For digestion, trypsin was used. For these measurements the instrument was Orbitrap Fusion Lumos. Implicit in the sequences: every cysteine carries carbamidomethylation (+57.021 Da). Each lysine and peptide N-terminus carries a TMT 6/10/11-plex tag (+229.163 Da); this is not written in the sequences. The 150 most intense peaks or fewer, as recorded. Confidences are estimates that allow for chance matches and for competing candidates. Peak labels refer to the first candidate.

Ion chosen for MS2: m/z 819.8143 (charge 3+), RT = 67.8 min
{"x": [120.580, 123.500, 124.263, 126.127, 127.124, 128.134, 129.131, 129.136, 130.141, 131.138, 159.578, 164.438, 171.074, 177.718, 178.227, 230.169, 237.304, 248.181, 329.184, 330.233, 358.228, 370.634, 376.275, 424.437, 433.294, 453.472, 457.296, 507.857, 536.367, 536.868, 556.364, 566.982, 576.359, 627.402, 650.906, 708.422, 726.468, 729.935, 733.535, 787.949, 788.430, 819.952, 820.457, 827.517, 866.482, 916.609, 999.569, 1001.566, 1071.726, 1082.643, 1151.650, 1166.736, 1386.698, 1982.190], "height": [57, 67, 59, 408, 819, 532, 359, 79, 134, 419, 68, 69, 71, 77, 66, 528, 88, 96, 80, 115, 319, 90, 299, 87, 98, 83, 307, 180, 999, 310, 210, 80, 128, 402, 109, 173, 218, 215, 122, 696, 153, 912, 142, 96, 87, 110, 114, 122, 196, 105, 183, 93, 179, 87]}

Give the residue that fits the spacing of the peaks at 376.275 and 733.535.
The distance between the peaks is 357.260, which fits the residue mass of lysine (K) with a TMT 6/10/11-plex tag, 357.258.

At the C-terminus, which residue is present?
The residue is lysine (K).

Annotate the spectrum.
126.127 -> reporter ion, 127.124 -> reporter ion, 128.134 -> reporter ion, 129.131 -> reporter ion, 129.136 -> reporter ion, 130.141 -> reporter ion, 131.138 -> reporter ion, 230.169 -> whole tag, 329.184 -> internal AVTG, 330.233 -> a1+, 358.228 -> b1+, 376.275 -> y1+, 457.296 -> b2+, 507.857 -> y5++, 536.367 -> y6++, 536.868 -> y6++ iso1, 556.364 -> b3+, 627.402 -> b4+, 650.906 -> y8++, 726.468 -> b5+, 729.935 -> y10++, 733.535 -> y2+, 827.517 -> b6+, 866.482 -> y13++, 999.569 -> b8+, 1071.726 -> y6+, 1386.698 -> b12+

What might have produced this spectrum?
QVVAVTGDGTNDGPALKK (0.99)

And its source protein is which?
Calcium-transporting ATPase (ATP2B3, A0ABI7VRQ7), residues 1052 to 1069; it is shared, with other genes numbering 3.

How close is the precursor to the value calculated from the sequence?
The deviation from the calculated m/z of 819.8142 is +0.1 ppm.

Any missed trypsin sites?
The sequence shows 1: after K17.